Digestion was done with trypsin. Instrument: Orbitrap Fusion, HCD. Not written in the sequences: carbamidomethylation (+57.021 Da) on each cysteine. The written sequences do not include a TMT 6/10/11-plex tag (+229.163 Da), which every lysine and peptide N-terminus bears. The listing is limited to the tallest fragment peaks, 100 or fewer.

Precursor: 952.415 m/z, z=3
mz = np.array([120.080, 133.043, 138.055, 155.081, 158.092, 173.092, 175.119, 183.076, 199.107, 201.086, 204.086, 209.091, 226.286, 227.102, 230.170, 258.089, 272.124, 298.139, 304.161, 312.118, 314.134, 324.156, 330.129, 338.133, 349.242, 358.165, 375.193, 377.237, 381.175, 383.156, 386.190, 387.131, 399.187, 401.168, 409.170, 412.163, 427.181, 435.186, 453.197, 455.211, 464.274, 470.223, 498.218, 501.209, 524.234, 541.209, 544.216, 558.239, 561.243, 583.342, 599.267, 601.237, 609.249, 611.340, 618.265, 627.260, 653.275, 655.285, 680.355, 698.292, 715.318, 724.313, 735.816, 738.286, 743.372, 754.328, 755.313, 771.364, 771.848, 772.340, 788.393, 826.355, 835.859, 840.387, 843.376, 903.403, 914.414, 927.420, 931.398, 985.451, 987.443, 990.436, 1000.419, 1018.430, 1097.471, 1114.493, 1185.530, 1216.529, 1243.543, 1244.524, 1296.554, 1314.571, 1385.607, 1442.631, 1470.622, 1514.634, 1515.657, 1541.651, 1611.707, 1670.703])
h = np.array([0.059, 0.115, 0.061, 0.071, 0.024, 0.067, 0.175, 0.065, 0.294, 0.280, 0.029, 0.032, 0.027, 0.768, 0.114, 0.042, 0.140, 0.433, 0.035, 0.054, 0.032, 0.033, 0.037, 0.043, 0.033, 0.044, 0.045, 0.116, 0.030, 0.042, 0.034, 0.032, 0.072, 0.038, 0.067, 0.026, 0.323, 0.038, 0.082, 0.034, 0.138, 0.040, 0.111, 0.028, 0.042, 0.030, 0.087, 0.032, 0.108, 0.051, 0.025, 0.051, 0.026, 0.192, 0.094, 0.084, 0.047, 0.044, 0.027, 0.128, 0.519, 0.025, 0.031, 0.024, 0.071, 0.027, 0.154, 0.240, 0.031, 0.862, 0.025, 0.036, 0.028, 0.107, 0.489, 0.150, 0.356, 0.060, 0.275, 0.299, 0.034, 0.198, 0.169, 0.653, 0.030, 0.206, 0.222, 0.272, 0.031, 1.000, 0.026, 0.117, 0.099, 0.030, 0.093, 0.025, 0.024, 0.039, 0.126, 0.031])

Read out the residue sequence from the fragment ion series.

Precursor: m/z 952.415; charge: 3+; neutral mass: 2854.223 Da.

y series, read from the C-terminus, beginning at water plus a proton (19.018):
y1 175.119: +156.101 = R
y2 304.161: +129.042 = E
y4 561.243: +257.082 = a gap, perhaps C(+57.02) + P, or E + Q
y5 618.265: +57.022 = G
y6 715.318: +97.053 = P
y7 772.340: +57.022 = G
y8 843.376: +71.036 = A
y9 914.414: +71.038 = A
y10 985.451: +71.037 = A
y11 1114.493: +129.042 = E
y12 1185.530: +71.037 = A
y13 1314.571: +129.041 = E
y14 1385.607: +71.036 = A
y16 1611.707: +226.100 = a gap, perhaps E + P
Whole peptide (MH+) minus the last y ion: 1243.52 = a stretch of undetermined residues

Series: b; read from: N-terminus; start: a proton (1.007):
b1 377.237: +376.230 = F with the terminal +229.16
b2 464.274: +87.037 = S
b3 611.340: +147.066 = F
b4 771.364: +160.024 = C(+57.02)
b5 931.398: +160.034 = C(+57.02)
b6 1018.430: +87.032 = S
b8 1244.524: +226.094 = a gap, perhaps E + P
b10 1470.622: +226.098 = a gap, perhaps E + P
b11 1541.651: +71.029 = A
b12 1670.703: +129.052 = E

Result: FSFCCS<226.094><226.098>AEAEAAAGPG<257.082>ER, incomplete where a mass is shown.

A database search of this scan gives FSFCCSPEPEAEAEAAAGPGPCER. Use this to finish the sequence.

226.094 Da is PE, whose residues add up to 226.095.
226.098 Da is PE, whose residues add up to 226.095.
257.082 Da is PC(+57.02), whose residues add up to 257.083.
Total: 2854.220 Da calculated, 2854.223 Da from the precursor.

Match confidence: 99%
Fragment annotation: 120.080 -> F immonium, 133.043 -> C(cam) immonium, 155.081 -> internal GP, 158.092 -> y1-NH3, 173.092 -> internal EA-CO, 175.119 -> y1, 183.076 -> internal EA-H2O, 199.107 -> internal PE-CO, 201.086 -> internal EA, 209.091 -> internal PE-H2O, 227.102 -> internal PE, 230.170 -> cleaved tag, 258.089 -> internal PC, 272.124 -> y4-H2O++, 298.139 -> internal PEA, 304.161 -> y2, 312.118 -> internal EAE-H2O, 314.134 -> internal SPE, 324.156 -> internal PEP, 330.129 -> internal EAE, 349.242 -> a1, 358.165 -> y6++, 377.237 -> b1, 387.131 -> internal PCE, 401.168 -> internal EAEA, 412.163 -> internal PGPC, 427.181 -> internal EPEA, 453.197 -> internal PEPE, 464.274 -> b2, 498.218 -> internal PEAEA, 524.234 -> internal PEPEA, 541.209 -> internal PGPCE, 544.216 -> y4-NH3, 561.243 -> y4, 583.342 -> a3, 601.237 -> y5-NH3, 611.340 -> b3, 618.265 -> y5, 627.260 -> internal PEAEAE, 653.275 -> internal PEPEAE, 698.292 -> y6-NH3, 715.318 -> y6, 743.372 -> a4, 754.328 -> y7-H2O, 755.313 -> y7-NH3, 771.364 -> b4, 772.340 -> y7, 826.355 -> y8-NH3, 843.376 -> y8, 903.403 -> a5, 914.414 -> y9, 931.398 -> b5, 985.451 -> y10, 990.436 -> a6, 1000.419 -> b6-H2O, 1018.430 -> b6, 1097.471 -> b7-H2O, 1114.493 -> y11, 1185.530 -> y12, 1216.529 -> a8, 1244.524 -> b8, 1296.554 -> y13-H2O, 1314.571 -> y13, 1385.607 -> y14, 1442.631 -> a10, 1470.622 -> b10, 1541.651 -> b11, 1611.707 -> y16, 1670.703 -> b12